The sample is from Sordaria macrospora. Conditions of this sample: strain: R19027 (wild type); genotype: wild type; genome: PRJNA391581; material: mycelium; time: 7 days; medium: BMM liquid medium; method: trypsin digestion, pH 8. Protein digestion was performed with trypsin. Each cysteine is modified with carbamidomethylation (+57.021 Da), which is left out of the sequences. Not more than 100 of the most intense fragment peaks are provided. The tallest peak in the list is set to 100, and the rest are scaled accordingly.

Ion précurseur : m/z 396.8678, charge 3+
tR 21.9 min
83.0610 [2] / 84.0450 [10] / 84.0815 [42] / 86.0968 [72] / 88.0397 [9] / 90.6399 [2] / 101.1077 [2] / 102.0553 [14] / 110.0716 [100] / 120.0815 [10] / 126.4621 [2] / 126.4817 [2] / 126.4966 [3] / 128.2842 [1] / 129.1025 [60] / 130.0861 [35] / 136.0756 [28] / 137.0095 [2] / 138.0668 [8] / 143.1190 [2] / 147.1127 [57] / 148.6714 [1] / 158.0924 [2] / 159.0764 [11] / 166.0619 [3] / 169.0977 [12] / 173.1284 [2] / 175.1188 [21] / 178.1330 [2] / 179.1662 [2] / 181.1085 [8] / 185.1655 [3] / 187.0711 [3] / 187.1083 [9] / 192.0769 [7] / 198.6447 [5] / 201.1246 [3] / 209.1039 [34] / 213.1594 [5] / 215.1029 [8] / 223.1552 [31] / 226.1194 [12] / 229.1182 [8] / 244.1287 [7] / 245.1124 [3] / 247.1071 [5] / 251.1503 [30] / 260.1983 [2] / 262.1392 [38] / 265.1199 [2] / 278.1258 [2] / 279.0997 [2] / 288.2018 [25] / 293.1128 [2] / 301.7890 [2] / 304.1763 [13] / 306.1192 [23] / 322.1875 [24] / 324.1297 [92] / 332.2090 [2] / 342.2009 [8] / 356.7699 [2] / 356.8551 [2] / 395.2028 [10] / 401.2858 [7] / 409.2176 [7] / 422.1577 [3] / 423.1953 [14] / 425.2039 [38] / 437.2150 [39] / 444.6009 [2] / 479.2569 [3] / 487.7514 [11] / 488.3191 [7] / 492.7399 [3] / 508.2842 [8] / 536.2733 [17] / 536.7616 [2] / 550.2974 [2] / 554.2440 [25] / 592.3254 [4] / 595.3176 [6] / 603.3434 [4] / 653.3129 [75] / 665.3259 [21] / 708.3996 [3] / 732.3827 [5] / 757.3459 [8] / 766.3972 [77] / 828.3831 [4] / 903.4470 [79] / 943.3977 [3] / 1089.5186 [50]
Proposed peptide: VDAHIVEYDK (confidence 99%)
Modifications: none | Molecular formula: C53H81N13O18 | Calculated monoisotopic mass: 1187.5823 Da | Precursor mass error: -0.6 ppm | Backbone bonds with an ion: 9 of 9 | Protein: Glycoside hydrolase family 79 protein (SMACR_00213, A0A8S9A5L5) | Location: 288-297 | Protein's organism: Sordaria macrospora | Measured neutral mass: 1187.582 Da | Residues whose order the peaks leave open: none
Peak identities: Imm-E-18 = 84.0450 | Imm-K-17 = 84.0815 | Imm-L/I = 86.0968 | Imm-D = 88.0397 | Imm-K = 101.1077 | Imm-E = 102.0553 | Imm-H = 110.0716 | y1-18 = 129.1025 | y1-17 = 130.0861 | Imm-Y = 136.0756 | y1 = 147.1127 | internal DA-28 = 159.0764 | internal AH-28 = 181.1085 | internal IV-28 = 185.1655 | internal DA = 187.0711 | a2 = 187.1083 | internal VE-28 = 201.1246 | internal AH = 209.1039 | internal IV = 213.1594 | b2 = 215.1029 | internal HI-28 = 223.1552 | internal VE = 229.1182 | y2-18 = 244.1287 | y2-17 = 245.1124 | internal HI = 251.1503 | y2 = 262.1392 | internal EY-28 = 265.1199 | internal EY = 293.1128 | internal AHI = 322.1875 | internal DAH = 324.1297 | internal IVE = 342.2009 | a4 = 395.2028 | b4 = 423.1953 | y3 = 425.2039 | internal DAHI = 437.2150 | internal HIVE = 479.2569 | y8^2 = 487.7514 | a5 = 508.2842 | b5 = 536.2733 | y4 = 554.2440 | y5 = 653.3129 | y6 = 766.3972 | y7 = 903.4470 | y9 = 1089.5186